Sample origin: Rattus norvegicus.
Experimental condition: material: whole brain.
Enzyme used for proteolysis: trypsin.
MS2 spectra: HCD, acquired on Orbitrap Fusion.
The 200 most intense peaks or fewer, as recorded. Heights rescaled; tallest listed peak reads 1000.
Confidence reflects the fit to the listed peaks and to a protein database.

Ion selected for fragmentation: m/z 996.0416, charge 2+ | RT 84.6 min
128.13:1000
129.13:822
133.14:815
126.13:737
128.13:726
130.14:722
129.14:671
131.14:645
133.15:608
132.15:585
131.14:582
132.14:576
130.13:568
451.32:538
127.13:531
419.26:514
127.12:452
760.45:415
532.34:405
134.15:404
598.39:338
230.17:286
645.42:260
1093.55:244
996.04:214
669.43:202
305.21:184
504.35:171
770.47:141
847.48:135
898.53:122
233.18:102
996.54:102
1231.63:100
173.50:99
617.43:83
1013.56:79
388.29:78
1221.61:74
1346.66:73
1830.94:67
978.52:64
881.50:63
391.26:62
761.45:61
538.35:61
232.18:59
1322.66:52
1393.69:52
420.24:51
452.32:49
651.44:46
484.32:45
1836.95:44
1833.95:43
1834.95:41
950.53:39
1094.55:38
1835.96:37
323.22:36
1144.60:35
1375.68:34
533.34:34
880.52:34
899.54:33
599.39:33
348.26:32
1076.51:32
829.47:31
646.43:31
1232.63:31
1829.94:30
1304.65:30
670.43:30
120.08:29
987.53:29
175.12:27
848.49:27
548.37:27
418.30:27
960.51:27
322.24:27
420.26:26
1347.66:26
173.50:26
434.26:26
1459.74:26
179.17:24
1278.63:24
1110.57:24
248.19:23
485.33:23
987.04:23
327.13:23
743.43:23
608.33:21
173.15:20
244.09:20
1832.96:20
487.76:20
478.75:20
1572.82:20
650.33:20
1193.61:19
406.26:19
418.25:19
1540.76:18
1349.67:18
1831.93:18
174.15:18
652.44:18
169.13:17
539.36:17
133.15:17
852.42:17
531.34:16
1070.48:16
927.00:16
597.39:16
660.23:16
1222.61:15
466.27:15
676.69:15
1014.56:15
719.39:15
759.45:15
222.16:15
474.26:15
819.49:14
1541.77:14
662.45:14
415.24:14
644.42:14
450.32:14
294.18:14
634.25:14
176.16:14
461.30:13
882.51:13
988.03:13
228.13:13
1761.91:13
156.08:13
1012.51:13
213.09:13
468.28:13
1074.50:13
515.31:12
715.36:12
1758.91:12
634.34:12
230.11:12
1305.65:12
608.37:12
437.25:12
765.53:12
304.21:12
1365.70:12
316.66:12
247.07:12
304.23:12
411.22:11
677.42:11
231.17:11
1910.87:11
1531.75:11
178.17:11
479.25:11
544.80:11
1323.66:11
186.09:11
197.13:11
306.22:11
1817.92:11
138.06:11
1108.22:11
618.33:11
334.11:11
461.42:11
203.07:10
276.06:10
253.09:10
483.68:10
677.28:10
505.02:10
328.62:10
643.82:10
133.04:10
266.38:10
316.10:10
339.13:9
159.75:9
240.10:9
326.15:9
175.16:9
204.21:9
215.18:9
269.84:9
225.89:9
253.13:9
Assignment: [+304.2071]-NLIDSMDQTAFK[+304.2071]
Confidence: near certain
Mods: a TMTpro tag on the N-terminus and a TMTpro tag on K12; Calculated monoisotopic mass: 1990.0691 Da; Mass error: -0.2 ppm; Protein match: Protein kinase C delta type (Prkcd, P09215); Protein positions: 648-659; Species: Rattus norvegicus; Precursor neutral mass: 1990.069 Da; Stretches of unproven order: none
Identified fragments: immonium F at 120.08; reporter ion at 126.13; reporter ion at 127.12; reporter ion at 127.13; reporter ion at 128.13; reporter ion at 128.13; reporter ion at 129.13; reporter ion at 129.14; reporter ion at 130.13; reporter ion at 130.14; reporter ion at 131.14; reporter ion at 131.14; reporter ion at 132.14; reporter ion at 132.15; reporter ion at 133.14; reporter ion at 133.15; reporter ion at 133.15; reporter ion at 134.15; internal DS at 203.07; internal QT at 230.11; internal DQ at 244.09; internal MD at 247.07; intact tag at 305.21; intact tag isotope at 306.22; internal DSM-H2O at 316.10; internal DSM at 334.11; a1 at 391.26; b1 at 419.26; b1 isotope at 420.26; y1 at 451.32; y1 isotope at 452.32; a2 at 504.35; b2 at 532.34; b2 isotope at 533.34; y2 at 598.39; y2 isotope at 599.39; a3 at 617.43; b3 at 645.42; b3 isotope at 646.43; y3 at 669.43; y3 isotope at 670.43; b4-NH3 at 743.43; b4 at 760.45; b4 isotope at 761.45; y4 at 770.47; a5 at 819.49; b5-H2O at 829.47; b5 at 847.48; b5 isotope at 848.49; y5-H2O at 880.52; y5-NH3 at 881.50; y5-NH3 isotope at 882.51; y5 at 898.53; y5 isotope at 899.54; a6 at 950.53; b6-H2O at 960.51; b6 at 978.52; precursor-H2O++ at 987.04; precursor-H2O++ isotope at 987.53; precursor-H2O++ 2nd isotope at 988.03; precursor++ at 996.04; precursor++ isotope at 996.54; y6 at 1013.56; y6 isotope at 1014.56; b7 at 1093.55; b7 isotope at 1094.55; y7 at 1144.60; a8 at 1193.61; b8 at 1221.61; b8 isotope at 1222.61; y8 at 1231.63; y8 isotope at 1232.63; b9-H2O at 1304.65; b9-H2O isotope at 1305.65; b9 at 1322.66; b9 isotope at 1323.66; y9 at 1346.66; y9 isotope at 1347.66; a10 at 1365.70; b10-H2O at 1375.68; b10 at 1393.69; y10 at 1459.74; b11 at 1540.76; b11 isotope at 1541.77; y11 at 1572.82